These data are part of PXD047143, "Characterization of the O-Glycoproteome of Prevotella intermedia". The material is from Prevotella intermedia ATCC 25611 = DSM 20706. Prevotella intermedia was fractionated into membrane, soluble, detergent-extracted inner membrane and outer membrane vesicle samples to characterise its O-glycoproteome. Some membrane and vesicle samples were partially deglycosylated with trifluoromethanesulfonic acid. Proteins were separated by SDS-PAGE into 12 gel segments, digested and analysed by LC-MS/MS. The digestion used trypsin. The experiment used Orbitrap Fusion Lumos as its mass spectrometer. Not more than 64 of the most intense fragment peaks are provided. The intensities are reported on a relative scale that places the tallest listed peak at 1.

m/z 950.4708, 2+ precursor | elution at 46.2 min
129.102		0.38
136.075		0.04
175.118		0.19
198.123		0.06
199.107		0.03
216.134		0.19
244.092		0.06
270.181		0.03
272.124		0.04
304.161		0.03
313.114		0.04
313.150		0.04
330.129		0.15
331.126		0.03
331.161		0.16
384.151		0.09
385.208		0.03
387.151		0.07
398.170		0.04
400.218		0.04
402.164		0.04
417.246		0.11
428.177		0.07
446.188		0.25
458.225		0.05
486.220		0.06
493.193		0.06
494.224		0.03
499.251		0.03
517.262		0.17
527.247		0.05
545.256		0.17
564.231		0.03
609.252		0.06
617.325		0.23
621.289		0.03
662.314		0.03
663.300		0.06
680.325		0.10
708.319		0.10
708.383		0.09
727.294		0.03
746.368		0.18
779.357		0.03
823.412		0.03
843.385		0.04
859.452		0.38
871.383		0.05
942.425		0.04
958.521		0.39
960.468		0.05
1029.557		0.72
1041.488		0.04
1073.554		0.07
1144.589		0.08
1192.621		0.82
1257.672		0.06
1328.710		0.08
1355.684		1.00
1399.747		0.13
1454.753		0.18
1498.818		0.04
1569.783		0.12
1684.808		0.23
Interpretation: SKDDVYYAVIEAELER 0.99
Chemical formula: C84H130N20O30; Calculated mass: 1898.9262 Da; Error: +0.5 ppm; Bonds covered: 13 of 15; Precursor neutral mass: 1898.927 Da; Residues the ladder does not order: S1-K2, A12-E13
Assignments: 136.08 Y immonium; 175.12 y1; 198.12 b2-H2O; 199.11 b2-NH3; 216.13 b2; 304.16 y2; 313.15 b3-H2O; 330.13 internal-DDV; 331.16 b3; 398.17 internal-YYA; 400.22 y3-NH3; 417.25 y3; 428.18 b4-H2O; 446.19 b4; 458.23 internal-KDDV; 493.19 internal-DDVY; 517.26 a5; 527.25 b5-H2O; 545.26 b5; 617.33 y5; 680.33 a6; 708.32 b6; 746.37 y6; 843.39 a7; 859.45 y7; 871.38 b7; 942.43 b8; 958.52 y8; 1029.56 y9; 1041.49 b9; 1192.62 y10; 1355.68 y11; 1454.75 y12; 1569.78 y13; 1684.81 y14
Likely co-fragmented peptide: NESAVAALALHDWALYR, charge 2, m/z 950.49; its peaks: 244.09 b2; 331.13 b3; 402.16 b4; 708.38 y5; 823.41 y6; 960.47 y7; 1073.55 y8; 1144.59 y9; 1257.67 y10; 1328.71 y11; 1399.75 y12; 1498.82 y13